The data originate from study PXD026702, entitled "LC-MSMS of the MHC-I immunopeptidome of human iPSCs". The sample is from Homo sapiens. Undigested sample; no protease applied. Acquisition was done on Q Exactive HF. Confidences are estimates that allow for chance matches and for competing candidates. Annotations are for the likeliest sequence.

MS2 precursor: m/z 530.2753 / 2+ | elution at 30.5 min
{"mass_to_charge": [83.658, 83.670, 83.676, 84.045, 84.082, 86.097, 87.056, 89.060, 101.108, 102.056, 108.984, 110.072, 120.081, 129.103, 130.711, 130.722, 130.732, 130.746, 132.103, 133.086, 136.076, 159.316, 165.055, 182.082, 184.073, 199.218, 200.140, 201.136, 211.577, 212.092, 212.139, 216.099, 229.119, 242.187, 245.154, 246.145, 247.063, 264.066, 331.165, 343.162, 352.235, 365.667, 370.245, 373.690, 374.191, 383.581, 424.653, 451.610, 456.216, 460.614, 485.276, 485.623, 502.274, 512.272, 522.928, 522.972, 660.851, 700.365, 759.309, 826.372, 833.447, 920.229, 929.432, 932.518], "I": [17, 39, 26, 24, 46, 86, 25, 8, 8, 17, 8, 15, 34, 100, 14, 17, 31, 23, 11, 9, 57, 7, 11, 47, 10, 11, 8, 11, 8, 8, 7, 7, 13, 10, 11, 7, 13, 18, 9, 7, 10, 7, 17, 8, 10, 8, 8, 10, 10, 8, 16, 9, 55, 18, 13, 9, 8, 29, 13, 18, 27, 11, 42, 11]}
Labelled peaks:
y1 132.103
y2 246.145
b2 242.187
b3 370.245
b4 485.276
b6 700.365
y2-NH3 229.119
y3-NH3 343.162
b3-H2O 352.235
b8-NH3++ 456.216
a1 101.108
imm(Q-NH3) 84.045
imm(K-NH3) 84.082
imm(L/I) 86.097
imm(N) 87.056
Match: KLQDSQNNL (prob. 0.99)
Mass error: +0.4 ppm